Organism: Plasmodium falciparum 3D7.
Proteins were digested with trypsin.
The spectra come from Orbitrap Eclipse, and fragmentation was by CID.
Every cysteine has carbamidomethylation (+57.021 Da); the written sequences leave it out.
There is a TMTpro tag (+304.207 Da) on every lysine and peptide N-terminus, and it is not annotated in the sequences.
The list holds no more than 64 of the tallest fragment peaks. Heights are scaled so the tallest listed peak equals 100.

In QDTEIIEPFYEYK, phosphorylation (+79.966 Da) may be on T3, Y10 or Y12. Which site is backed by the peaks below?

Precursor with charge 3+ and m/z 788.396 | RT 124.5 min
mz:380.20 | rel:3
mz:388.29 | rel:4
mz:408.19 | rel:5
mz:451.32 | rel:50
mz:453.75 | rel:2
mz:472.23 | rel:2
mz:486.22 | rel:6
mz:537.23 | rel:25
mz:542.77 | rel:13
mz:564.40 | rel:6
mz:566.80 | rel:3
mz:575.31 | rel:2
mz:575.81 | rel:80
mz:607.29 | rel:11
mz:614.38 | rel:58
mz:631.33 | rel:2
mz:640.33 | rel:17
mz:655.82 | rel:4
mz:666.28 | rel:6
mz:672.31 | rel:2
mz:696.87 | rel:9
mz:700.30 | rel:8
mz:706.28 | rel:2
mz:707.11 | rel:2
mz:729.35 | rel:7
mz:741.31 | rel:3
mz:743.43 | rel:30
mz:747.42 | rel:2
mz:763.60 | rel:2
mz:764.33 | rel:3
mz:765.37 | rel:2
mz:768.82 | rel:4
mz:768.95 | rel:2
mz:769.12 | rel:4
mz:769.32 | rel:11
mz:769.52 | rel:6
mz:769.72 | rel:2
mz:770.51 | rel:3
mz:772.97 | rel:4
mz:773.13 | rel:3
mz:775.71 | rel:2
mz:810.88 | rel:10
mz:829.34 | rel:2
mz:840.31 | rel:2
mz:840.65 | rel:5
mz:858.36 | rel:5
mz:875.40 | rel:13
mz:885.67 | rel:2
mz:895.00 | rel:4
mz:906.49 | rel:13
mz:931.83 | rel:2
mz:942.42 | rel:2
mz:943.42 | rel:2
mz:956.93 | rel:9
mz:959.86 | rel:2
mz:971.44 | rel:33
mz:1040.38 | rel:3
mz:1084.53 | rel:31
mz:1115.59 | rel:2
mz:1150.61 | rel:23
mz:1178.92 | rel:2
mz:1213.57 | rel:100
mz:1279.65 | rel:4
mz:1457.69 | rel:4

A fit to y6++ at 575.81, b5 at 971.44 and b6 at 1084.53 is obtained with T3 and not with Y10. Fits T3, not Y12: y6++ at 575.81, y2 at 614.38 and b5 at 971.44. The modification resides on T3; written in full, QDT(ph)EIIEPFYEYK.

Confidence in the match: 99%
Labelled peaks: 408.19 is int PFY, 451.32 is y1, 453.75 is y4++, 537.23 is int T(ph)EII, 566.80 is y6-H2O++, 575.81 is y6++, 614.38 is y2, 640.33 is y7++, 696.87 is y8++, 700.30 is int PFYEY, 743.43 is y3, 858.36 is b4, 906.49 is y4, 971.44 is b5, 1084.53 is b6, 1115.59 is b7-H3PO4, 1150.61 is y6, 1213.57 is b7, 1279.65 is y7, 1457.69 is b9